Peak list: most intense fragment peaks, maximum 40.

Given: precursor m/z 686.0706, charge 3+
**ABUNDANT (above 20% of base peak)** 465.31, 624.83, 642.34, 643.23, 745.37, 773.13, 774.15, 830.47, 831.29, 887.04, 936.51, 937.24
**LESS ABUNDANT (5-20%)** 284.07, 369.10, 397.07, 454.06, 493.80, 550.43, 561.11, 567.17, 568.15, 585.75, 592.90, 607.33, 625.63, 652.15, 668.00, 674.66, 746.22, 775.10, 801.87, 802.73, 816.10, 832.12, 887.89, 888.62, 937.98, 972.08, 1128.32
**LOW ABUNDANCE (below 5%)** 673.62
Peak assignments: 284.07: b3; 369.10: a4; 397.07: b4; 454.06: b5; 465.31: y8 2+; 493.80: y9 2+; 550.43: y10 2+; 561.11: y5; 567.17: b6; 607.33: y11 2+; 624.83: y17 3+; 642.34: b12 2+; 745.37: y13 2+; 773.13: y7; 774.15: y7 13C; 801.87: y14 2+; 830.47: y15 2+; 887.04: y16 2+; 936.51: y17 2+; 972.08: y18 2+
Proposed peptide: IAVIGLLYNLGRPDPFLGK
Assignment confidence: confident, 99%
Molecular formula: C98H158N24O24 | Theoretical neutral mass: 2055.1881 Da | Mass error: +0.9 ppm | Share of listed intensity explained: 71% | Neutral mass: 2055.190 Da | Stretches of unproven order: L7-Y8, P13-D14, P15-K19

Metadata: Protease: trypsin. Ion dissociation was performed by CID. Fragments were measured at unit resolution, so match them within 0.5 m/z.